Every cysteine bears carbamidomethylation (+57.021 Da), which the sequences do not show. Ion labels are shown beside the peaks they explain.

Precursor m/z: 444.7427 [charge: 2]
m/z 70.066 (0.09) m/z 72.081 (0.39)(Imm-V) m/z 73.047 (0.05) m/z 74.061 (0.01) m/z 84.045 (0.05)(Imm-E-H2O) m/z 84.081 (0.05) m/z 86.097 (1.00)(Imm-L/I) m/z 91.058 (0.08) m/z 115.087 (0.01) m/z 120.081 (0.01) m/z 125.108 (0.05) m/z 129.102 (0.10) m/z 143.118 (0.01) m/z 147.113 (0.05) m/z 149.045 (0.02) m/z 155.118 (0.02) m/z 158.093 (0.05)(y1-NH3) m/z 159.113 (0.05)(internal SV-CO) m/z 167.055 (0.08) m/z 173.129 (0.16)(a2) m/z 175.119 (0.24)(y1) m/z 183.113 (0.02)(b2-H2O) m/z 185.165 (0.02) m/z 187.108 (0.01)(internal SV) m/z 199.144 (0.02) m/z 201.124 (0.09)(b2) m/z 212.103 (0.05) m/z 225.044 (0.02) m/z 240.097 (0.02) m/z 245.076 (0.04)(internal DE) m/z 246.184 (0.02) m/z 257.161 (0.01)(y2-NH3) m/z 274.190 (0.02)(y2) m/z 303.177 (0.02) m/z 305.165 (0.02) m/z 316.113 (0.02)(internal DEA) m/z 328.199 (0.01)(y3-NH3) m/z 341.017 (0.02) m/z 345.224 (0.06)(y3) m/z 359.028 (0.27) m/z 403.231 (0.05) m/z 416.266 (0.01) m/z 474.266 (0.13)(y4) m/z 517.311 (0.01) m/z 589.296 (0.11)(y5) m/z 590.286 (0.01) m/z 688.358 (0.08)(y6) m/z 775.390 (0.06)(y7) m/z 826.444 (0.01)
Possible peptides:
* LSVDEAVR, 0.99
Modified residues: none
Molecular formula: C37H65N11O14
Monoisotopic mass: 887.4712 Da
Explained intensity: 68%
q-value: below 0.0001
Observed mass: 887.471 Da

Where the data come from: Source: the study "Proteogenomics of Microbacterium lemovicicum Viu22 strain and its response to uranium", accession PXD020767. Biological source: Microbacterium sp. LEw-1055. Sample conditions: strain: Viu22. Enzyme: trypsin. Run on Q Exactive HF.